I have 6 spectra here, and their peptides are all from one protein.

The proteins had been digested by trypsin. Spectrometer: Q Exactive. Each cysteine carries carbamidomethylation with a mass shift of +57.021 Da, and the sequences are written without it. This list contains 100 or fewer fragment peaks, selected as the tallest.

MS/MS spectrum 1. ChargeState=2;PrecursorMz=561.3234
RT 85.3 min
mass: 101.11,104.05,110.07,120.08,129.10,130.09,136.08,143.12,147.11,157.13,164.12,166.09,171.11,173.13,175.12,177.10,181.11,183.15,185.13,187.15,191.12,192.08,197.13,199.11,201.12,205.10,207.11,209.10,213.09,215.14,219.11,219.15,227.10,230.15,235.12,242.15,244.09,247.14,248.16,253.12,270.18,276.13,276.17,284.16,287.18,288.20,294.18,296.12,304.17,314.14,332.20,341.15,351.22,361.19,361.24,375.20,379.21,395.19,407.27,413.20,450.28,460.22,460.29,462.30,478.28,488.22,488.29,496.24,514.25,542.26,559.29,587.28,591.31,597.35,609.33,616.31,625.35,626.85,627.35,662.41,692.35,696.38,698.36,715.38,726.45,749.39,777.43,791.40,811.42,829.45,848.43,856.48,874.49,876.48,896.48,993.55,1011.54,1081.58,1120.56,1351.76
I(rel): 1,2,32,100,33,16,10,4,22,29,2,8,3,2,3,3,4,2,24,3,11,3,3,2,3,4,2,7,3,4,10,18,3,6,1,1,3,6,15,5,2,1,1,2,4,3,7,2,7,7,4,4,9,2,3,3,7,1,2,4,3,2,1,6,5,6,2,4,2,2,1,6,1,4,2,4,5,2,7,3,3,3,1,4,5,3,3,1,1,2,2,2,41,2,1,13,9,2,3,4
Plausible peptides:
1. KPENFVIFK (very strong)
Peak identities:
120.08	Imm-F
129.10	y(1)-H2O
147.11	y(1)
130.09	y(1)-NH3
993.55	y(8)
294.18	y(2)
488.22	int PENF
587.28	int PENFV
715.38	b(6)
616.31	b(5)
341.15	int PEN
407.27	y(3)
361.19	int NFV
235.12	b(4)++
896.48	y(7)
698.36	b(6)-NH3
101.11	a(1)
276.17	y(2)-H2O
Probably co-isolated: IAFVGLAHPDTVTLTK, charge 3, m/z 561.66; its peaks: b(2) 185.13, y(2) 248.16, b(3) 332.20, y(3) 361.24, y(4) 462.30, b(5) 488.29, y(6) 662.41, y(8) 874.49, y(13) 1351.76

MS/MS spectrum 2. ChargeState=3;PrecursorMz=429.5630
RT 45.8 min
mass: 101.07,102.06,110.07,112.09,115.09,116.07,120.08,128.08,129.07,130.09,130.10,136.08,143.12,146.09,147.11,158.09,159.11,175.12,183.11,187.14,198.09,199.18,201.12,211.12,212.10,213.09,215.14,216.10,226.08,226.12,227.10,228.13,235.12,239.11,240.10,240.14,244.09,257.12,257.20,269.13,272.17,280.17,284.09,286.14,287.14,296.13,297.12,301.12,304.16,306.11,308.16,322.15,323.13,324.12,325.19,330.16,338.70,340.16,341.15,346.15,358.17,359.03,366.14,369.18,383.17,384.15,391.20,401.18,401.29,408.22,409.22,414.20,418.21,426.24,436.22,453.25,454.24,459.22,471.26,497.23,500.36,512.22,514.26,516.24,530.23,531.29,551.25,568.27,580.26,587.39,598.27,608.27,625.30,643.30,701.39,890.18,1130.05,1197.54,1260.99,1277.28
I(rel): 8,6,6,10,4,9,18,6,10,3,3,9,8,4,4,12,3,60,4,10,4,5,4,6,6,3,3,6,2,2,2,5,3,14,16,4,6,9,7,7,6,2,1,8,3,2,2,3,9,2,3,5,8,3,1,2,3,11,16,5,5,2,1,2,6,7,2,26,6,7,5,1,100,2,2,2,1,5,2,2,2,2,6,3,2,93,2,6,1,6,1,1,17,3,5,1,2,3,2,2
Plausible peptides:
1. QQTLDGLINER (very strong)
Peak identities:
418.21	y(3)
531.29	y(4)
175.12	y(1)
401.18	y(3)-NH3
625.30	b(6)-H2O
341.15	b(3)-NH3
240.10	b(2)-NH3
239.11	b(2)-H2O
158.09	y(1)-NH3
340.16	b(3)-H2O
187.14	int TL-CO
112.09	Imm-R-NH3
304.16	y(2)
257.12	b(2)
286.14	int LDG
101.07	a(1)
244.09	int NE
568.27	b(5)-H2O
514.26	y(4)-NH3
216.10	int NE-CO
102.06	Imm-E
358.17	b(3)
228.13	int IN
701.39	y(6)
215.14	int TL
287.14	y(2)-NH3
643.30	b(6)
330.16	int TLD
226.08	int NE-H2O
453.25	b(4)-H2O
471.26	b(4)

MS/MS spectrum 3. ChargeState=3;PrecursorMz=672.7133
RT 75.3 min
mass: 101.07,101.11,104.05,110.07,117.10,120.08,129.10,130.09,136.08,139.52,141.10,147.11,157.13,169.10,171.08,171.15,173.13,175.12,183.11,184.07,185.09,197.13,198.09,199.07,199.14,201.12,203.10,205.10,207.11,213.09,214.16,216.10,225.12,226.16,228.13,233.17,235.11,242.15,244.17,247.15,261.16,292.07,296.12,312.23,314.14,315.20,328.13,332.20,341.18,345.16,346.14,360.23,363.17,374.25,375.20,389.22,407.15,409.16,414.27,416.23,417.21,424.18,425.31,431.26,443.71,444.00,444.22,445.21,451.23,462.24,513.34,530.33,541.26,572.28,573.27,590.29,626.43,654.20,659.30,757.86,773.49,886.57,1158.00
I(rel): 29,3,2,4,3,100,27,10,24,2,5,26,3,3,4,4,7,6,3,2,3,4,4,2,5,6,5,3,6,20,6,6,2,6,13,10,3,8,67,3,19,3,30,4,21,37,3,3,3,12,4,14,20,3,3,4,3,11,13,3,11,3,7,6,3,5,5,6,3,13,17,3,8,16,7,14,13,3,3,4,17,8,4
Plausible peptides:
1. QSFVQPDTVQLFLVVAPK (very strong)
Peak identities:
120.08	Imm-F
244.17	y(2)
315.20	y(3)
296.12	int PDT-H2O
101.07	a(1)
129.10	y(1)-H2O
147.11	y(1)
314.14	int PDT
363.17	b(3)
213.09	int PD
261.16	int LF
773.49	y(7)
513.34	y(5)
572.28	b(5)-H2O
360.23	int FLV
590.29	b(5)
228.13	int VQ
626.43	y(6)
414.27	y(4)
462.24	b(4)
345.16	b(3)-H2O
130.09	y(1)-NH3
233.17	int LF-CO
242.15	int QL
541.26	int PDTVQ
886.57	y(8)
573.27	b(5)-NH3
173.13	int TV-CO
216.10	b(2)
445.21	b(4)-NH3
226.16	y(2)-H2O
201.12	int TV
214.16	int QL-CO
207.11	int SF-CO
444.22	b(4)-H2O
199.14	int VV
141.10	int AP-CO
312.23	int LVV
198.09	b(2)-H2O
389.22	int QLF
346.14	b(3)-NH3
171.15	int VV-CO
247.15	int FV
374.25	int LFL
375.20	int FVQ
235.11	int SF
101.11	Imm-K
169.10	int AP
185.09	int PD-CO
183.11	int TV-H2O
199.07	b(2)-NH3

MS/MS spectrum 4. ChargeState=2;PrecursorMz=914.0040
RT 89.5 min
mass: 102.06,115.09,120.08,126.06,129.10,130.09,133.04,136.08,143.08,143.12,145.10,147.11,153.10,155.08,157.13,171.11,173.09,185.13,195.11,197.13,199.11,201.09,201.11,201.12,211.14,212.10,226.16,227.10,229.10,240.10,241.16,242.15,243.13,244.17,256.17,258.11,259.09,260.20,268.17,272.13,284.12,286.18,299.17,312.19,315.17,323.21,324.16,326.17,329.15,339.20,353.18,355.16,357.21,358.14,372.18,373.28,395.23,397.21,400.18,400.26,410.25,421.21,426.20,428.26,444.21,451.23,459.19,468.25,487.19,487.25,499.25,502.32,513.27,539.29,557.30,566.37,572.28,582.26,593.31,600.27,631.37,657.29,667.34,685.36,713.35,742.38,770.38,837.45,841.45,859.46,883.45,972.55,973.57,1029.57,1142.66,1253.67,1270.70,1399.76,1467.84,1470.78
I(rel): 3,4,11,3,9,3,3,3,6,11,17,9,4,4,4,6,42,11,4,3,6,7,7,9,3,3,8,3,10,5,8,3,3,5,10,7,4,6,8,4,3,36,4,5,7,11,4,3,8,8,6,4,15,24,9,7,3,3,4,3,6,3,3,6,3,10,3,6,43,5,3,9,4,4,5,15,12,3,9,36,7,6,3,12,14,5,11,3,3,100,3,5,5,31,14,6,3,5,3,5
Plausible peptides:
1. TALAAEQLGIPMEELLK (very strong)
Peak identities:
859.46	y(7)
487.19	int PMEE
173.09	b(2)
600.27	int PMEEL
286.18	b(3)
1029.57	y(9)
358.14	int PME
145.10	a(2)
357.21	b(4)
1142.66	y(10)
685.36	b(7)
143.12	int LG-CO
185.13	int AL
229.10	int PM
256.17	int ALA
502.32	y(4)
129.10	y(1)-H2O
147.11	y(1)
372.18	int EEL
329.15	int AEQ
339.20	b(4)-H2O
268.17	b(3)-H2O
258.11	int EQ
373.28	y(3)
631.37	y(5)
201.11	int PM-CO
201.09	int AE
171.11	int LG
428.26	b(5)
143.08	int AA
410.25	b(5)-H2O
260.20	y(2)
1470.78	y(13)
1399.76	y(12)
972.55	y(8)
240.10	int EQ-H2O
557.30	b(6)
157.13	int AL-CO
272.13	int AAE
115.09	int AA-CO
539.29	b(6)-H2O
400.18	int AAEQ
259.09	int EE
299.17	int QLG
155.08	b(2)-H2O
130.09	y(1)-NH3
211.14	int IP
400.26	a(5)
243.13	int EL
841.45	y(7)-H2O
667.34	b(7)-H2O
1270.70	y(11)
102.06	Imm-E
837.45	b(9)-H2O
242.15	int QL

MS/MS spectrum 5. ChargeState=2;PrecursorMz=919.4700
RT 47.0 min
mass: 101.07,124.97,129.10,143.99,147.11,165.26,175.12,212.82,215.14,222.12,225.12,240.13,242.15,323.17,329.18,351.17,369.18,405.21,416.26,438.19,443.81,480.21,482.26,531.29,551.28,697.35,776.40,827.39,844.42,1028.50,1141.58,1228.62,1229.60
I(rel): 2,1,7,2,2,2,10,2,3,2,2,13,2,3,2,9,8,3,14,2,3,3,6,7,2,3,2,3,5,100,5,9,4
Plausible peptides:
1. (pyro)-QKELQSIPSPTDDQIR (very strong)
Peak identities:
1028.50	y(9)
416.26	y(3)
240.13	b(2)
175.12	y(1)
1228.62	y(11)
351.17	b(3)-H2O
369.18	b(3)
531.29	y(4)
482.26	b(4)
1141.58	y(10)
844.42	y(7)
697.35	b(6)
827.39	y(7)-NH3
242.15	int LQ
222.12	b(2)-H2O
101.07	Imm-Q
329.18	int LQS

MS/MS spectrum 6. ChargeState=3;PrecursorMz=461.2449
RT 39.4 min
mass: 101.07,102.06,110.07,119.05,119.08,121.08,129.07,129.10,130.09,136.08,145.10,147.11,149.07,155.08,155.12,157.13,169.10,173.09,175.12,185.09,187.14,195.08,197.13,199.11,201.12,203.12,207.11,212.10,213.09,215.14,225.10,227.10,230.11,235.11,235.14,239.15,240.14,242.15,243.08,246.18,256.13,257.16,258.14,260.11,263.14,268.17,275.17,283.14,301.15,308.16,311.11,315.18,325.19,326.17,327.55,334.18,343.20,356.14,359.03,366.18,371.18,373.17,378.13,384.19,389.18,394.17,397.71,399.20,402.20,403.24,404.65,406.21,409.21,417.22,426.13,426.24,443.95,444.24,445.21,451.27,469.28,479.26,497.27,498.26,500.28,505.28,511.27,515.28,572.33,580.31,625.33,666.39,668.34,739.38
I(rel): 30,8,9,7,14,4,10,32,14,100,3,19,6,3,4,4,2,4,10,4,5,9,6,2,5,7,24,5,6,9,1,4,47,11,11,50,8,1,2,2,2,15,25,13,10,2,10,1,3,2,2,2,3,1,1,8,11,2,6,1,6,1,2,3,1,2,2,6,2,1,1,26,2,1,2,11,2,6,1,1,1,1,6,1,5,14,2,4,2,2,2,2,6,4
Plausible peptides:
1. TQLTAQAYVMQK (very strong)
Peak identities:
136.08	Imm-Y
230.11	b(2)
129.10	y(1)-H2O
101.07	Imm-Q
406.21	y(3)
258.14	y(2)-NH3
207.11	int AY-CO
147.11	y(1)
257.16	y(2)-H2O
505.28	y(4)
130.09	y(1)-NH3
260.11	int MQ
235.11	int AY
343.20	b(3)
426.24	b(4)-H2O
235.14	int YV-CO
275.17	y(2)
263.14	int YV
215.14	int LT
334.18	int AYV
668.34	y(5)
197.13	int LT-H2O
213.09	b(2)-NH3
497.27	b(5)-H2O
444.24	b(4)
212.10	b(2)-H2O
187.14	int LT-CO
173.09	int TA
515.28	b(5)
739.38	y(6)
325.19	b(3)-H2O
155.08	int TA-H2O
301.15	int TAQ
145.10	int TA-CO
625.33	b(6)-H2O
511.27	y(9)-H2O++
242.15	int QL
389.18	y(3)-NH3
326.17	b(3)-NH3
498.26	b(5)-NH3
283.14	int TAQ-H2O

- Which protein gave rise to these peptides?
  PpiC domain-containing protein (HMPREF9195_00652, A0AA87NS34, Treponema medium).

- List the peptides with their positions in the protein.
  QQTLDGLINER (65-75), TQLTAQAYVMQK (147-158), QKELQSIPSPTDDQIR (160-175), QSFVQPDTVQLFLVVAPK (183-200), TALAAEQLGIPMEELLK (249-265), KPENFVIFK (342-350).

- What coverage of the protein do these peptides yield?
  83 of 361 residues, which is 23%.